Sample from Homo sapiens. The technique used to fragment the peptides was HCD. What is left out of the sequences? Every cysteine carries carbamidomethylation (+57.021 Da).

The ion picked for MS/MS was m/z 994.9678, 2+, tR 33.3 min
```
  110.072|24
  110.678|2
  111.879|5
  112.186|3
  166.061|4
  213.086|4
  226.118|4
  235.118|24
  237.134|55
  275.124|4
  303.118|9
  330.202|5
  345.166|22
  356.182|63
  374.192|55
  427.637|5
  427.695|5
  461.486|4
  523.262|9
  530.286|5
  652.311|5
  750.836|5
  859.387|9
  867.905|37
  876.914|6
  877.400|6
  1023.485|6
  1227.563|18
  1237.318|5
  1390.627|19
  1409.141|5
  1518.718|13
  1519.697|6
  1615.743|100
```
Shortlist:
  VHHPQYGFSVQGEYQGR (0.99)
Theoretical neutral mass: 1987.9289 Da
Precursor error: -3.9 ppm
Explained intensity: 81%
Bond coverage: 8 of 16
Protein: Nectin-3 (NECTIN3, Q9NQS3)
Precursor neutral mass: 1987.921 Da
Assigned peaks: imm. H = 110.07 | PQ internal = 226.12 | HP internal = 235.12 | b2 = 237.13 | HH internal = 275.12 | b3-H2O = 356.18 | b3 = 374.19 | y4 = 523.26 | y5 = 652.31 | y13-H2O++ = 750.84 | y15-H2O++ = 867.91 | y15++ = 876.91 | y9 = 1023.49 | y11 = 1227.56 | y12 = 1390.63 | y13 = 1518.72 | y14 = 1615.74